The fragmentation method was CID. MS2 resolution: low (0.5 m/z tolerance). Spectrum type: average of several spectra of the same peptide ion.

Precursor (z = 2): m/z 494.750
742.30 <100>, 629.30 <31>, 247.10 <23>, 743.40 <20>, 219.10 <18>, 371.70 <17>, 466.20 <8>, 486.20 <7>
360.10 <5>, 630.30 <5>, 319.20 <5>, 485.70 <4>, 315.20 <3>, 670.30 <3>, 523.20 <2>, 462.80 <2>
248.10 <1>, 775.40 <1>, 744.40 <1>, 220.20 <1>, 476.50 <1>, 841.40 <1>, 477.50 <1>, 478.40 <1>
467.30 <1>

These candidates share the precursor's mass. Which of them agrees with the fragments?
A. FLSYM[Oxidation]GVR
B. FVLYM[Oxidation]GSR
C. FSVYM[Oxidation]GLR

B, sequence FVLYM[Oxidation]GSR. Matched b and y ion counts: 2 for A, 11 for B and 2 for C.

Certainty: confident, 99%
What each peak is:
319.20,y3
466.20,y4
629.30,y5
315.20,y5(2+)
742.30,y6
371.70,y6(2+)
247.10,b2
360.10,b3
670.30,b5
219.10,a2
485.70,precursor-18(2+)
467.30,y4 M+1
630.30,y5 M+1
743.40,y6 M+1